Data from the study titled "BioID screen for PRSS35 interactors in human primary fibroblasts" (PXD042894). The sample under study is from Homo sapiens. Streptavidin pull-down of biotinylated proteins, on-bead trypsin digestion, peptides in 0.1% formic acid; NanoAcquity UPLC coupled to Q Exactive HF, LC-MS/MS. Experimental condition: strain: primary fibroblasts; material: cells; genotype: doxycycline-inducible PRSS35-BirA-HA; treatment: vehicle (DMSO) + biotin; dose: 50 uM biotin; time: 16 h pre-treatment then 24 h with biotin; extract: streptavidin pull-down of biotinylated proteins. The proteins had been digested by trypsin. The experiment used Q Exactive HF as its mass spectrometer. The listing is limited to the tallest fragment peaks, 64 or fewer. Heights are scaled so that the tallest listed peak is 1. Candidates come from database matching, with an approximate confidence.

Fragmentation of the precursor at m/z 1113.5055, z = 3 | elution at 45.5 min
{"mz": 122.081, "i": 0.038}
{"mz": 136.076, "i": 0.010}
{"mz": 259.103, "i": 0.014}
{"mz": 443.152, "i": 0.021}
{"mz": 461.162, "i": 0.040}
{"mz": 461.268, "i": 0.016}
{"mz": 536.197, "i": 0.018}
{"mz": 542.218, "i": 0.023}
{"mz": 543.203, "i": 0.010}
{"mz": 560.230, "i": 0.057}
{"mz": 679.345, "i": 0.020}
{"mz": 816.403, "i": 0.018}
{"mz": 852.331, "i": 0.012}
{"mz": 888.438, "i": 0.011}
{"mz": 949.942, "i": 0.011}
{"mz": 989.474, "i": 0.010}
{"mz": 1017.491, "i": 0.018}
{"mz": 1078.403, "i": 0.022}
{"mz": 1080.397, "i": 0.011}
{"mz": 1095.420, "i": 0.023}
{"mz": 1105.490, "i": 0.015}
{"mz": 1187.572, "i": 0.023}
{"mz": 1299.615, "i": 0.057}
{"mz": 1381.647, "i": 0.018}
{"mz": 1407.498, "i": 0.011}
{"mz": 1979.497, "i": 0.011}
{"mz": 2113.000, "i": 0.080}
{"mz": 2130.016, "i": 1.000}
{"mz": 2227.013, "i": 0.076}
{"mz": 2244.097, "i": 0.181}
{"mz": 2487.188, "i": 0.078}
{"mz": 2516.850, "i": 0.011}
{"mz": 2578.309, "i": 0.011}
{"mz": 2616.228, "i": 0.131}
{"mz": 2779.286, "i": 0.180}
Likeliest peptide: SGNSDVYENEIPGGQYTN[Deamidated]LHFQAHSMGLGSK
Posterior probability: 35%
Alternatives: SGNSDVYENEIPGGQ[Deamidated]YTNLHFQAHSMGLGSK - 25%; SGNSDVYEN[Deamidated]EIPGGQYTNLHFQAHSMGLGSK - 15%
The doubt is over which residue is modified.
Observed mass: 3337.495 Da
Peak annotations for the leading candidate: 461.268 -> y5 | 679.345 -> y7 +SM | 816.403 -> y8 +H | 1299.615 -> y12 | 1017.491 -> y19 2+ | 2244.097 -> y21 +IP | 2487.188 -> y23 +NE | 2616.228 -> y24 +E | 2779.286 -> y25 +Y | 259.103 -> b3 +SGN | 461.162 -> b5 +SD | 560.230 -> b6 +V | 852.331 -> b8 +YE | 1095.420 -> b10 +NE | 2113.000 -> y20-H2O | 1381.647 -> y25-NH3 2+ | 443.152 -> b5-H2O | 542.218 -> b6-H2O | 543.203 -> b6-NH3 | 1078.403 -> b10-NH3 | 536.197 -> internal-YENE | 136.076 -> imm. Y